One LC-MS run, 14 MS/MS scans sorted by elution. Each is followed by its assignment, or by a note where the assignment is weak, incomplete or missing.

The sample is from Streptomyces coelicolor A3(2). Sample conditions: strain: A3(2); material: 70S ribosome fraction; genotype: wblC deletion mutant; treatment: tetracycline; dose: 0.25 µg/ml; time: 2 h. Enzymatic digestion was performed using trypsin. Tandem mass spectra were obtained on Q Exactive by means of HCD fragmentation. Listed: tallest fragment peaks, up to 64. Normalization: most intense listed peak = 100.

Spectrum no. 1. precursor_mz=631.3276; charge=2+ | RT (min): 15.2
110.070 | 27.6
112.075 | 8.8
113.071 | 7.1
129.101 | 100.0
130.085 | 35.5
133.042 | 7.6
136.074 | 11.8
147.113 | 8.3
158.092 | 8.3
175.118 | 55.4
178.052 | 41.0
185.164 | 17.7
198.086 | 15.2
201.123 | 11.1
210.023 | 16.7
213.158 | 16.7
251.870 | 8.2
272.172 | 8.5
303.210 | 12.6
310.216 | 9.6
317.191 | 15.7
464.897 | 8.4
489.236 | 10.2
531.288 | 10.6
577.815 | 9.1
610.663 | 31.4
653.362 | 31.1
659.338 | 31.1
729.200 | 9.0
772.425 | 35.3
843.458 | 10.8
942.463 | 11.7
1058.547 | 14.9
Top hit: TTGGTALQASTPR as its M+1 isotope
Estimated confidence: 99%
Alternative assignments: none close
Formula: C51H89N17O20 | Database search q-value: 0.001 | Observed mass: 1260.641 Da (M+1 peak) | Residues the ladder does not order: G3-T5, A9-T11
Labelled peaks:
158.092 y_1-NH3
175.118 y_1
272.172 y_2
489.236 b_6
531.288 y_5
659.338 y_6
772.425 y_7
843.458 y_8
1058.547 y_11

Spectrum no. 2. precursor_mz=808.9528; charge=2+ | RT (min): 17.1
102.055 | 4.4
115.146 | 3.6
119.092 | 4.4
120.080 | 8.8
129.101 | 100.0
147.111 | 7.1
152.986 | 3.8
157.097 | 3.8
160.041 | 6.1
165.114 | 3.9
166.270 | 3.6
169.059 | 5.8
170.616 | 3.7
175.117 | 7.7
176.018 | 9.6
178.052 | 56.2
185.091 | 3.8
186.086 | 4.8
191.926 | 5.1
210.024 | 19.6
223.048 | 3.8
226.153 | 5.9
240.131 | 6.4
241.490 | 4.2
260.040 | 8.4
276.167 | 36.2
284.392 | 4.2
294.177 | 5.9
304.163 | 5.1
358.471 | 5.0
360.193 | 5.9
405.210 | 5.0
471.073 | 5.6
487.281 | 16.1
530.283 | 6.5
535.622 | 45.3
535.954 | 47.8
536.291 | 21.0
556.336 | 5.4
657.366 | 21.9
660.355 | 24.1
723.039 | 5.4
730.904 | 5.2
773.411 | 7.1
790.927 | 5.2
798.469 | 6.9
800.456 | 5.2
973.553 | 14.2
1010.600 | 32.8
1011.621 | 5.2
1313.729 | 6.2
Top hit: (cam)-VFTTTPKKPNSALR
Estimated confidence: 90%
Alternative assignments: none close
Formula: C72H121N21O21 | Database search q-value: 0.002 | Observed mass: 1615.891 Da | Residues the ladder does not order: P6-K8, P9-L13
Labelled peaks:
120.080 imm. F
129.101 a_1
157.097 b_1
175.117 y_1
276.167 a_2
304.163 b_2
405.210 b_3
556.336 y_10^2
657.366 y_6
730.904 y_13^2
800.456 prec-NH3^2
1010.600 y_9
1313.729 y_12

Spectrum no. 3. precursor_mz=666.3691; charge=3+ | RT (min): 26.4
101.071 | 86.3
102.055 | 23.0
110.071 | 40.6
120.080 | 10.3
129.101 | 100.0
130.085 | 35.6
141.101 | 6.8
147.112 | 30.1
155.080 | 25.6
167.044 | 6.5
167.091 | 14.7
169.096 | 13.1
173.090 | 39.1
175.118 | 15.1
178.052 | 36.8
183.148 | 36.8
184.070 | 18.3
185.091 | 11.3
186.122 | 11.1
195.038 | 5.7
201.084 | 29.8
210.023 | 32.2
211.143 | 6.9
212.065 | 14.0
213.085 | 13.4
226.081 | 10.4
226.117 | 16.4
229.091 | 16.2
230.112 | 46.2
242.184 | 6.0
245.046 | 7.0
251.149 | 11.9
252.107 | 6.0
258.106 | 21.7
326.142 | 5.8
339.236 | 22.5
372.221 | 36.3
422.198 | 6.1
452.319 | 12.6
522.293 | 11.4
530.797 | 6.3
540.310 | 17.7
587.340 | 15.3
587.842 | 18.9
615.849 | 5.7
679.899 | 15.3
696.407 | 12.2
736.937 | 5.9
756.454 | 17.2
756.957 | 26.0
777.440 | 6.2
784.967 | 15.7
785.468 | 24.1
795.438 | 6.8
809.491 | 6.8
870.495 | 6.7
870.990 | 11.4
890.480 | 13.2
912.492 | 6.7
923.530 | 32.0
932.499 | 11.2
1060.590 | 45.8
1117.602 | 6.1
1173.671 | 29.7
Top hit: (cam)-AENNPLKIHNLRPAPGAK
Estimated confidence: 55%
Alternative assignments: AENNPLK(cam)IHNLRPAPGAK, probability 15%
The peaks do not settle the modification site.
Observed mass: 1996.085 Da
Labelled peaks (best match):
101.071 a_1
102.055 imm. E
110.071 imm. H
129.101 y_1-H2O
130.085 y_1-NH3
141.101 int. PA-CO
147.112 y_1
155.080 int. PG
169.096 int. PA
183.148 int. PL-CO
211.143 int. PL
226.117 int. APG
229.091 int. NN
230.112 a_2
242.184 int. LK
251.149 int. IH
252.107 int. HN
258.106 b_2
326.142 int. NNP
339.236 int. PLK
372.221 y_4
452.319 int. PLKI
530.797 y_10^2
540.310 y_6
587.340 y_11^2
587.842 y_11^2+i
696.407 y_7
756.454 y_14^2
756.957 y_14^2+i
809.491 y_8
870.495 y_16^2
870.990 y_16^2+i
890.480 b_16^2
923.530 y_9
1060.590 y_10
1173.671 y_11

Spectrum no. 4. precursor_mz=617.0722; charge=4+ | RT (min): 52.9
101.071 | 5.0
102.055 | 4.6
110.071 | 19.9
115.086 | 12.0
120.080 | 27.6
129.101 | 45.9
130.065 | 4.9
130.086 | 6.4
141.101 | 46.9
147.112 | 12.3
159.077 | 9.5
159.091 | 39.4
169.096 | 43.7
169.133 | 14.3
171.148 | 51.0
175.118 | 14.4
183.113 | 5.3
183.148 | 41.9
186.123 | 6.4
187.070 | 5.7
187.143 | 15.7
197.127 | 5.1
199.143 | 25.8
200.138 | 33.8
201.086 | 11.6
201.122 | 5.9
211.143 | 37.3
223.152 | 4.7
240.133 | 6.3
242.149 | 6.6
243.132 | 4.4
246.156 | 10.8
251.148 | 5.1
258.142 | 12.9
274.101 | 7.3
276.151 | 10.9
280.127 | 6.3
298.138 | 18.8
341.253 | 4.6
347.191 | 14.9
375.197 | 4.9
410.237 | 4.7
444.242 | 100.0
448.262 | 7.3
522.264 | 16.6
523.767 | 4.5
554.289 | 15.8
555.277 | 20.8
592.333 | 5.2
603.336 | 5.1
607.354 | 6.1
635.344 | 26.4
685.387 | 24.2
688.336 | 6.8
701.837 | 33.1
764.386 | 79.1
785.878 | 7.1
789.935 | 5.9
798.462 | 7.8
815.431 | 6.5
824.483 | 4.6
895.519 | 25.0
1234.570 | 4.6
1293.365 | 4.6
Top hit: TGDWQKFK(cam)GEPAPAPLLQPAEK
Estimated confidence: 30%
Alternative assignments: TGDWQK(cam)FKGEPAPAPLLQPAEK, probability 30%; TGDWQKFKGE(cam)PAPAPLLQPAEK, probability 5%
The peaks do not settle the modification site.
Observed mass: 2464.260 Da
Labelled peaks (best match):
101.071 imm. Q
102.055 imm. E
120.080 imm. F
129.101 y_1-H2O
130.065 y_2-NH3^2
130.086 y_1-NH3
147.112 y_1
159.077 b_2
159.091 imm. W
240.133 int. APA
258.142 y_2-H2O
274.101 b_3
276.151 y_2
280.127 int. EPA-H2O
298.138 int. EPA
347.191 y_3
410.237 int. LQPA
444.242 y_4
448.262 y_8^2
554.289 y_5-H2O
555.277 y_5-NH3
607.354 y_12-H2O^2
685.387 y_6
701.837 b_12^2
785.878 b_14^2
798.462 y_7
895.519 y_8
1234.570 b_10

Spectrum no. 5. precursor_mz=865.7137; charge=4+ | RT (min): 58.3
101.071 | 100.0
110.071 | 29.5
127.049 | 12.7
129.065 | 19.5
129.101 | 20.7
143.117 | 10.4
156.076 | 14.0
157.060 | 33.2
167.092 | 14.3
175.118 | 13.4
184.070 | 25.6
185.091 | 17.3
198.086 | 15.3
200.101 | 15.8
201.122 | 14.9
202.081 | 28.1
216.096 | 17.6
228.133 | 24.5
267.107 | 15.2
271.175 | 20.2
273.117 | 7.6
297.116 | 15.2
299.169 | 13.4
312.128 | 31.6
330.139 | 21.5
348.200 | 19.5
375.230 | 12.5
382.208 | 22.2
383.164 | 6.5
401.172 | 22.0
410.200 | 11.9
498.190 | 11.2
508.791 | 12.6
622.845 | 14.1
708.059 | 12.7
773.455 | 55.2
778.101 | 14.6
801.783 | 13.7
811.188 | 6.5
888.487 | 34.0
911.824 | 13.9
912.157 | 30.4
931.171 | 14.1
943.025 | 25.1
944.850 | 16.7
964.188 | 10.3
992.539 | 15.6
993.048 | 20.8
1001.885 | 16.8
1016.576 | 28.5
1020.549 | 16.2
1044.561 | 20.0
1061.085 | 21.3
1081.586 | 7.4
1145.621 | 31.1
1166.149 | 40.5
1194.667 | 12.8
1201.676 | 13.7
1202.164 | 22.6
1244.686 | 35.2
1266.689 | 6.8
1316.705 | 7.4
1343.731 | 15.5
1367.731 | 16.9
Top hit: (cam)-GSQAGGIVTTEAPIHVSNVQLVVEKDGNKVVTR
Estimated confidence: 65%
Alternative assignments: none close
Observed mass: 3458.826 Da
Labelled peaks:
101.071 imm. Q
110.071 imm. H
129.065 int. AG
175.118 y_1
184.070 b_2-H2O
198.086 int. SQ-H2O
200.101 int. QA
201.122 int. VT
202.081 b_2
216.096 int. SQ
228.133 int. VQ
299.169 int. AGGI
312.128 b_3-H2O
330.139 b_3
348.200 int. PIH
375.230 y_3
383.164 b_4-H2O
401.172 b_4
498.190 b_6-NH3
508.791 y_9^2
622.845 y_11^2
773.455 y_7
888.487 y_8
911.824 y_25^3
912.157 y_25^3+i
943.025 y_17^2
944.850 y_26^3
992.539 y_18^2
993.048 y_18^2+i
1016.576 y_9
1020.549 y_29^3
1061.085 y_19^2
1145.621 y_10
1166.149 y_21^2
1201.676 y_22^2
1244.686 y_11
1316.705 y_24^2
1343.731 y_12

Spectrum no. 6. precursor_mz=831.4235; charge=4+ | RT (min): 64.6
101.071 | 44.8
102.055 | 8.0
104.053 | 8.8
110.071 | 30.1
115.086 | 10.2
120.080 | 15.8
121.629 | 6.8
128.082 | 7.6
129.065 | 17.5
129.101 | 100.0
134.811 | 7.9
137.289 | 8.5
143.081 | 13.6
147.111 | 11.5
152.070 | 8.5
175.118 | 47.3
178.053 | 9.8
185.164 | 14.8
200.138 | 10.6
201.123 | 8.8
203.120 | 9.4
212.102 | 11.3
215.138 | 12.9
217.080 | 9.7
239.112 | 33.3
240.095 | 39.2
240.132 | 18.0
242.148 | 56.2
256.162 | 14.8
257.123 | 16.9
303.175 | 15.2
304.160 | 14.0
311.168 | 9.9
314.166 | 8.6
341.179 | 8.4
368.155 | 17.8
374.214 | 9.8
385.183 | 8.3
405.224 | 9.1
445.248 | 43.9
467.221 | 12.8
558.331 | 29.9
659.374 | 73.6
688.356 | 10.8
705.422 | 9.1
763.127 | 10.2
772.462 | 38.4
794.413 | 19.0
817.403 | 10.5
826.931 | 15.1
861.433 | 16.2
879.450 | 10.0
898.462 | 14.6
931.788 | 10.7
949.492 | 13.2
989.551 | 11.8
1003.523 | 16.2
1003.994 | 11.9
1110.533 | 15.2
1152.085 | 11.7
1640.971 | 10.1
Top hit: AALQQ(deam)QVTDLETQHATLQGEEEKLTLAAQR as its M+1 isotope
Estimated confidence: 20%
Alternative assignments: AALQQQ(deam)VTDLETQHATLQGEEEKLTLAAQR as its M+1 isotope, probability 15%; AALQQQVTDLETQHATLQ(deam)GEEEKLTLAAQR as its M+1 isotope, probability 15%; AALQ(deam)QQVTDLETQHATLQGEEEKLTLAAQR as its M+1 isotope, probability 15%
Observed mass: 3321.665 Da (M+1 peak)
Labelled peaks (best match):
101.071 imm. Q
102.055 imm. E
110.071 imm. H
115.086 a_2
143.081 b_2
175.118 y_1
256.162 b_3
303.175 y_2
374.214 y_3
445.248 y_4
558.331 y_5
659.374 y_6
772.462 y_7
861.433 y_23^3

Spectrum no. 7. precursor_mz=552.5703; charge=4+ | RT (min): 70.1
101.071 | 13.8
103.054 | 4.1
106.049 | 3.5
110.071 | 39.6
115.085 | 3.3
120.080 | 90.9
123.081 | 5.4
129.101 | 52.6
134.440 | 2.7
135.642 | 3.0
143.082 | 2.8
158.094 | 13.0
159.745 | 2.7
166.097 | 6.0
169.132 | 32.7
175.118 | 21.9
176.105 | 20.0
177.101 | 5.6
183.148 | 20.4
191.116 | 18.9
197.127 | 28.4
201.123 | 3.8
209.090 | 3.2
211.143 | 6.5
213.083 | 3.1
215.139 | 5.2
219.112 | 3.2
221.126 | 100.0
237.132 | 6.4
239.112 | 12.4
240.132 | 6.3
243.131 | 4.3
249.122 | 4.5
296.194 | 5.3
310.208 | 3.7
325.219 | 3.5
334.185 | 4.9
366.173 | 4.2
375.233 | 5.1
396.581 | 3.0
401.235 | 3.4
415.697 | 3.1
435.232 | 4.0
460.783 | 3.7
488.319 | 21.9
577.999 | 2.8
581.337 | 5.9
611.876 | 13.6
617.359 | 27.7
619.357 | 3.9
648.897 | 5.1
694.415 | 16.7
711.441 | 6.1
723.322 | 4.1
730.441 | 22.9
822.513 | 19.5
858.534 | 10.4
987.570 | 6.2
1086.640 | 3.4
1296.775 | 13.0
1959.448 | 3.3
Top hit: LTFVVGLAVGYVLGTKAGRER as its M+1 isotope
Estimated confidence: 55%
Alternative assignments: none close
Observed mass: 2206.252 Da (M+1 peak)
Labelled peaks:
120.080 imm. F
158.094 y_1-NH3
175.118 y_1
197.127 b_2-H2O
215.139 b_2
617.359 b_6
730.441 b_7
987.570 y_9
1086.640 y_10

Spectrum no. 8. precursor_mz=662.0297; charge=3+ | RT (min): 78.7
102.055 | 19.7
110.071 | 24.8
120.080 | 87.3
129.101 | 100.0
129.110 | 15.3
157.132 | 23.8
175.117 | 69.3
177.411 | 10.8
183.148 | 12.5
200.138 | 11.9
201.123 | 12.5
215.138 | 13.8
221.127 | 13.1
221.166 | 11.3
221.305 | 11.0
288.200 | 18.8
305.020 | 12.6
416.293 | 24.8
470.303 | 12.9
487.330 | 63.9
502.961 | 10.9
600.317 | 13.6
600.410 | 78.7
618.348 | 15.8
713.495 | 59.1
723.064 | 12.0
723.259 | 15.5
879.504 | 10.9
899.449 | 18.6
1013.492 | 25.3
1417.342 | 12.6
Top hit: (carb)-ASELRELGNEELLAKLR
Estimated confidence: 85%
Alternative assignments: none close
Formula: C84H146N26O29 | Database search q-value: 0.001 | Observed mass: 1983.067 Da | Residues the ladder does not order: A1-G8
Labelled peaks:
102.055 imm. E
175.117 y_1
200.138 y_3-NH3^2
288.200 y_2
416.293 y_3
470.303 y_4-NH3
487.330 y_4
600.410 y_5
713.495 y_6
899.449 b_8
1013.492 b_9

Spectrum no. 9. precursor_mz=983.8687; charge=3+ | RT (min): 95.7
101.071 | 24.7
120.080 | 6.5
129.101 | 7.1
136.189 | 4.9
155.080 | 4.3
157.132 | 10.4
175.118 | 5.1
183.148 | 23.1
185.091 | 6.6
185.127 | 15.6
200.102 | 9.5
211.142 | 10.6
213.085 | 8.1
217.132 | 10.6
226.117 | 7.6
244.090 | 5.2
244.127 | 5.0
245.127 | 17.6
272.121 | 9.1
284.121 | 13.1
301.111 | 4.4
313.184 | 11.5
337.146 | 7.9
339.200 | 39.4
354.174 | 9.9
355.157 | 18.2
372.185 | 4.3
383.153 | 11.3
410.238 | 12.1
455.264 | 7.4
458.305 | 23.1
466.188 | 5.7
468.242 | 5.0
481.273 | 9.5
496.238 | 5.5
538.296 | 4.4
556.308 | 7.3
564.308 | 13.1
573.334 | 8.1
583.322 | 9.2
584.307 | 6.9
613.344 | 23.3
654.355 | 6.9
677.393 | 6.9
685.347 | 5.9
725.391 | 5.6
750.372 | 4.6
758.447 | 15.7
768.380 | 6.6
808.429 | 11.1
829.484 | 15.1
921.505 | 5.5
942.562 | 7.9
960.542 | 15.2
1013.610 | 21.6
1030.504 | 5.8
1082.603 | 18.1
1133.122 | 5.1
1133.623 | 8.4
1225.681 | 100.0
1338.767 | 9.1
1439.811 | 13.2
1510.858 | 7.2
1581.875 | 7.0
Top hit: LAQN(deam)GVTTPFPIQAATIPDALAGKDILGR
Estimated confidence: 95%
Alternative assignments: none close
Formula: C132H217N35O41 | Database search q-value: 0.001 | Observed mass: 2948.584 Da | Residues the ladder does not order: L1-A2, N4-T7, P9-F10, P11-Q13, P18-D19, G23-K24, I26-G28
Labelled peaks:
101.071 imm. Q
120.080 imm. F
157.132 a_2
175.118 y_1
183.148 int. PI-CO
185.091 int. PD-CO
185.127 b_2
200.102 int. AQ
211.142 int. PI
213.085 int. PD
217.132 int. PF-CO
244.090 int. QN(deam)
244.127 int. KD
245.127 int. PF
272.121 int. N(deam)GV
284.121 int. PDA
301.111 int. QN(deam)G
313.184 b_3
339.200 int. PIQ
372.185 int. QAAT
410.238 int. PIQA
455.264 int. PFPI
458.305 y_4
468.242 int. PDALA
481.273 int. PIQAA
556.308 y_5-NH3
573.334 y_5
583.322 int. PFPIQ
613.344 y_12^2
654.355 int. PFPIQA
685.347 b_7
758.447 y_7
768.380 b_8-H2O
829.484 y_8
942.562 y_9
960.542 y_19^2
1013.610 y_10
1030.504 b_10
1082.603 y_21^2
1133.122 y_22^2
1133.623 y_22^2+i
1225.681 y_12
1338.767 y_13
1439.811 y_14
1510.858 y_15
1581.875 y_16

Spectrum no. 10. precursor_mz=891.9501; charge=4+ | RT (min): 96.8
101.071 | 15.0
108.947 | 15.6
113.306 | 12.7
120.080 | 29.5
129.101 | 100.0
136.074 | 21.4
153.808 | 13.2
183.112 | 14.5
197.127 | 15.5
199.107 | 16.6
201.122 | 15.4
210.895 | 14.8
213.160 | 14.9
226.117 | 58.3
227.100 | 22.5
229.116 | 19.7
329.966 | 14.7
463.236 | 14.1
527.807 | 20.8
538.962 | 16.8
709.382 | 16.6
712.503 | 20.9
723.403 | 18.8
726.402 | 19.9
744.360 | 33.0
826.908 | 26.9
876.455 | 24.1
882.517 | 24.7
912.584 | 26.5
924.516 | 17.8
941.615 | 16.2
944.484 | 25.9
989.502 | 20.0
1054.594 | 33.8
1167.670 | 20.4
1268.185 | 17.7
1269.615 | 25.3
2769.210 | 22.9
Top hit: VARERGEDPETVLAEVAATVAEPEVSLPEQSGAR as its M+2 isotope
Estimated confidence: 60%
Alternative assignments: none close
Observed mass: 3563.771 Da (M+2 peak)
Labelled peaks:
101.071 imm. Q
744.360 y_7
826.908 b_15^2
876.455 b_16^2
944.484 y_9
989.502 b_19-NH3^2

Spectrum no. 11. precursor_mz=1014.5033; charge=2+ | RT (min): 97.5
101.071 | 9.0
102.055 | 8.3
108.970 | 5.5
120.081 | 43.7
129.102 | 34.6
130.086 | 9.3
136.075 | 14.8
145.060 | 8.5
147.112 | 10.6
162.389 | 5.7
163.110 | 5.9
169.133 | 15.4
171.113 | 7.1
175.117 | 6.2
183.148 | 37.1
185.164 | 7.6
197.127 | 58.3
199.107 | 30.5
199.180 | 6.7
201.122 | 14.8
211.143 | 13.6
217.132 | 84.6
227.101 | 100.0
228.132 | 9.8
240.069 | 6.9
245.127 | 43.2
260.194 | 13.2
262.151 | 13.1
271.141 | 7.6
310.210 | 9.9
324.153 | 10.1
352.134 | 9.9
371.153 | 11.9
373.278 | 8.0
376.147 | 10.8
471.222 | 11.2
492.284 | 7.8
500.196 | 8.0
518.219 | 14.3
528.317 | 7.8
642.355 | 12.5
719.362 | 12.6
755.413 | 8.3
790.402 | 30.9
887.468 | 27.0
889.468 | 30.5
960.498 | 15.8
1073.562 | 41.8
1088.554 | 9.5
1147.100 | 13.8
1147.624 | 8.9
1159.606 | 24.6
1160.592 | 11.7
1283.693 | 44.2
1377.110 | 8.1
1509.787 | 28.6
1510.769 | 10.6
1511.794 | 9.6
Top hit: SGEPFPEPISVGYMYILK as its M+1 isotope
Estimated confidence: 90%
Alternative assignments: none close
Formula: C96H143N19O27S | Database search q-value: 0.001 | Observed mass: 2026.992 Da (M+1 peak) | Residues the ladder does not order: S1-G2, E3-P4, P6-E7, P8-I9, S10-V11, G12-Y15
Labelled peaks:
102.055 imm. E
120.081 imm. F
129.102 y_1-H2O
130.086 y_1-NH3
136.075 imm. Y
145.060 b_2
147.112 y_1
260.194 y_2
324.153 int. PEP
371.153 b_4
373.278 y_3
471.222 int. EPFP
518.219 b_5
642.355 y_11^2
887.468 y_7
1073.562 y_9
1283.693 y_11
1509.787 y_13

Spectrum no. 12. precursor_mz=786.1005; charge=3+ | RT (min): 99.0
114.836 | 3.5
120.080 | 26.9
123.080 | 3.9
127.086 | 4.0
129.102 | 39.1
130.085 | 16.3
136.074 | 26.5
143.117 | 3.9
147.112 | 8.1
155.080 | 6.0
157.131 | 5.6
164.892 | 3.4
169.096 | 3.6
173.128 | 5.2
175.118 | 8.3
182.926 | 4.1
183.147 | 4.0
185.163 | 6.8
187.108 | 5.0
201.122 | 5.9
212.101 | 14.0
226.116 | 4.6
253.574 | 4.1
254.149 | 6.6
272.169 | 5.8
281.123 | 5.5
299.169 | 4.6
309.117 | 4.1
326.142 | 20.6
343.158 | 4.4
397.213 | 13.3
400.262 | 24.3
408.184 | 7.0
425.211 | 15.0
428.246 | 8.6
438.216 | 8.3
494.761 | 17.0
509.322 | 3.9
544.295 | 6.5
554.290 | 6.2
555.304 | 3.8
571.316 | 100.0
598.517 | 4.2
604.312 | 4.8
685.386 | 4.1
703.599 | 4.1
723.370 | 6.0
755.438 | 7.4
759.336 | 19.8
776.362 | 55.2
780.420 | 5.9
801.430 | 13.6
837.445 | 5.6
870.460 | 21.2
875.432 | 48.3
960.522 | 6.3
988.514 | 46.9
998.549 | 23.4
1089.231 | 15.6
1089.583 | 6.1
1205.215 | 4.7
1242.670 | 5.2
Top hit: (carb)-RYAGIGDVIVATVKDAIPGGNVK
Estimated confidence: 35%
Alternative assignments: none close
Observed mass: 2355.280 Da
Labelled peaks:
127.086 int. PG-CO
129.102 y_1-H2O
130.085 y_1-NH3
136.074 imm. Y
147.112 y_1
155.080 int. PG
173.128 int. TV-CO
201.122 int. TV
212.101 int. PGG
299.169 int. AGIG
326.142 int. PGGN
343.158 int. GIGD
425.211 int. PGGNV
428.246 int. KDAI
438.216 b_8^2
494.761 b_9^2
544.295 b_10^2
554.290 y_6-NH3
571.316 y_6
604.312 b_5
755.438 y_8
759.336 b_7-NH3
776.362 b_7
780.420 prec-NH3^3
801.430 b_15^2
870.460 y_9
875.432 b_8
960.522 a_9
988.514 b_9
998.549 y_10

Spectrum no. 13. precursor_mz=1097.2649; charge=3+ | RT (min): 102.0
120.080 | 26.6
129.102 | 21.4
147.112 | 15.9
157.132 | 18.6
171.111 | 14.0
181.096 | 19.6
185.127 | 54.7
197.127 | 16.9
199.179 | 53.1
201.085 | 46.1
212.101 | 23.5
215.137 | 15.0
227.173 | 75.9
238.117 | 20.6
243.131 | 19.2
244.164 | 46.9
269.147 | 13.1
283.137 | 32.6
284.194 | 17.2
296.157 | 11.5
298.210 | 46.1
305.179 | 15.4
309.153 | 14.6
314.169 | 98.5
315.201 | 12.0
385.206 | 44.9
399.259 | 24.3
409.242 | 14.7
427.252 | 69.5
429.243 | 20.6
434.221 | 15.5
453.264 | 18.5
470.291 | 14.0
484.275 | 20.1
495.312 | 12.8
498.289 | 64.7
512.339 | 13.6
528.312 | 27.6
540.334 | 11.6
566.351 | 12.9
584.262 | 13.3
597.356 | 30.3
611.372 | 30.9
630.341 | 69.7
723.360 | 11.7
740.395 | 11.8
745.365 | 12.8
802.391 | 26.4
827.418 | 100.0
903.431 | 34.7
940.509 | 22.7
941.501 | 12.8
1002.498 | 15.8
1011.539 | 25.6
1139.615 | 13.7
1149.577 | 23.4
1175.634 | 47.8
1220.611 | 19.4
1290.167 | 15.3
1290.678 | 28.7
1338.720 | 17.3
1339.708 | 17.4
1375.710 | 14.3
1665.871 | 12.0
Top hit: ILAELAVNDPNAFAALVEVAQKALPSDVNAPK as its M+1 isotope
Estimated confidence: 98%
Alternative assignments: none close
Formula: C148H242N38O46 | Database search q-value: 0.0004 | Observed mass: 3288.773 Da (M+1 peak) | Residues the ladder does not order: N8-D9, P10-V19, A20-K22, P25-D27
Labelled peaks:
120.080 imm. F
129.102 y_1-H2O
147.112 y_1
157.132 int. LA-CO
171.111 int. AV
185.127 int. LA
199.179 a_2
201.085 int. AE
212.101 int. PN
215.137 int. EL-CO
227.173 b_2
243.131 int. EL
244.164 y_2
283.137 int. PNA
284.194 int. LAV
296.157 int. LAE-H2O
298.210 b_3
314.169 int. LAE
315.201 y_3
385.206 int. AELA
399.259 a_4
409.242 b_4-H2O
427.252 b_4
429.243 y_4
512.339 a_5
528.312 y_5
540.334 b_5
584.262 int. PSDVNA
611.372 b_6
827.418 y_8
940.509 y_9
1011.539 y_10
1139.615 b_22^2
1175.634 y_23^2
1290.167 y_25^2
1290.678 y_25^2+i
1338.720 y_13
1339.708 y_26^2

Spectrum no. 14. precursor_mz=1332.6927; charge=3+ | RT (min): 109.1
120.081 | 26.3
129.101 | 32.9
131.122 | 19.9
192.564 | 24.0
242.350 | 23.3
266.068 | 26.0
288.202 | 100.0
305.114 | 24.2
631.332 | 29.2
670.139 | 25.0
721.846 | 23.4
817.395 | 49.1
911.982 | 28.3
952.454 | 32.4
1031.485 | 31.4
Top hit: AGEVQQLNLIIKGDASGSVEALESSLLQLDVGEEVDIR as its M+1 isotope
Estimated confidence: 55%
Alternative assignments: none close
Observed mass: 3995.056 Da (M+1 peak)
Labelled peaks:
288.202 y_2
631.332 y_5
817.395 y_7
1031.485 y_9